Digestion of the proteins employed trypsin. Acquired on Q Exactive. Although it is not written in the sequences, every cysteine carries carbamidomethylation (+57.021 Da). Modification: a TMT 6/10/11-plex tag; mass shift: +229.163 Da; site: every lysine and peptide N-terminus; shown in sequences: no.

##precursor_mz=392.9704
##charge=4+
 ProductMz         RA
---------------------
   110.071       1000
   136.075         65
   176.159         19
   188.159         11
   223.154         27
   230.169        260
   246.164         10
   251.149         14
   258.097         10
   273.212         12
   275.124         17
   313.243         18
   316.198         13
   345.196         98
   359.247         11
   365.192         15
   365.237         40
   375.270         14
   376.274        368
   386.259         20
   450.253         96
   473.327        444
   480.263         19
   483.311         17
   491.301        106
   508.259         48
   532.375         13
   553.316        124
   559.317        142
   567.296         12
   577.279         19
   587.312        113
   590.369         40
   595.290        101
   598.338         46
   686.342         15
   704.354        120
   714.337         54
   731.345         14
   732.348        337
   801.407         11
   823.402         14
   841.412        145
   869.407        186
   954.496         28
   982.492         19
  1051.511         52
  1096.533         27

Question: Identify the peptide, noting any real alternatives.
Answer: DYSHHINPK, 99%

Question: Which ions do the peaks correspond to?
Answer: immonium H = 110.071 | immonium Y = 136.075 | internal HI-CO = 223.154 | whole tag = 230.169 | internal HI = 251.149 | internal HH = 275.124 | b1 = 345.196 | y1-NH3 = 359.247 | internal HIN = 365.192 | y1 = 376.274 | y2 = 473.327 | a2 = 480.263 | b2 = 508.259 | a3 = 567.296 | b3-H2O = 577.279 | b3 = 595.290 | a4 = 704.354 | b4-H2O = 714.337 | b4 = 732.348 | a5 = 841.412 | b5 = 869.407 | a6 = 954.496 | b6 = 982.492 | b7 = 1096.533

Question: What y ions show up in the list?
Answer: y1 and y2.